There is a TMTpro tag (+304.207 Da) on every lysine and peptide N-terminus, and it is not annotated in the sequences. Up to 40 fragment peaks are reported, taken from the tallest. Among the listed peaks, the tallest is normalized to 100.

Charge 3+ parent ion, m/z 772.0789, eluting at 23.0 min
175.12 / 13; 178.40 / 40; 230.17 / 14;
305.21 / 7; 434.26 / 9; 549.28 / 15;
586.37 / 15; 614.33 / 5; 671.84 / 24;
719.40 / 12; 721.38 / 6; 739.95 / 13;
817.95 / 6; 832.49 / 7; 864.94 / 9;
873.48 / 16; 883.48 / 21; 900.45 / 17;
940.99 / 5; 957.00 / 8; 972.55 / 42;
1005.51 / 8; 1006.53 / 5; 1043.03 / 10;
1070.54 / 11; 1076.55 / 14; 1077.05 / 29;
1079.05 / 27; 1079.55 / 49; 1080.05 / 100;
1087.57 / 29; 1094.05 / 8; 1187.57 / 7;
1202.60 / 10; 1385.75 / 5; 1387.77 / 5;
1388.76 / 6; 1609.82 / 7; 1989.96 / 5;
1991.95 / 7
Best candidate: EDMKDDVTGEALVQR - 99%
Modified residues: only the fixed ones
Molecular formula: C85[13C]14H166N22[15N]4O34S
Monoisotopic mass: 2313.2132 Da
Mass error: +0.7 ppm
Explained intensity: 41%
Protein match: Adenylate kinase (ADK1, P07170)
Location: 153-167
Organism: Saccharomyces cerevisiae
Measured neutral mass: 2313.215 Da
Interpreted peaks:
175.12,y1
305.21,tag ion
434.26,b1
549.28,b2
586.37,y5
614.33,b5++
671.84,b6++
721.38,b7++
817.95,y12++
864.94,b10++
873.48,y8
883.48,y13++
900.45,b11++
940.99,y14++
957.00,b12++
972.55,y9
1006.53,b13++
1087.57,y10
1202.60,y11

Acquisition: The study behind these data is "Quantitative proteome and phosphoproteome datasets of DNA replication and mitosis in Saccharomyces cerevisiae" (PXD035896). Derived from Saccharomyces cerevisiae. Experimental condition: strain: W303; material: cells; genotype: wild type; medium: YEPD (yeast extract, peptone, glucose); method: TMT isobaric labelling. Proteins were digested with trypsin. Acquired with HCD fragmentation.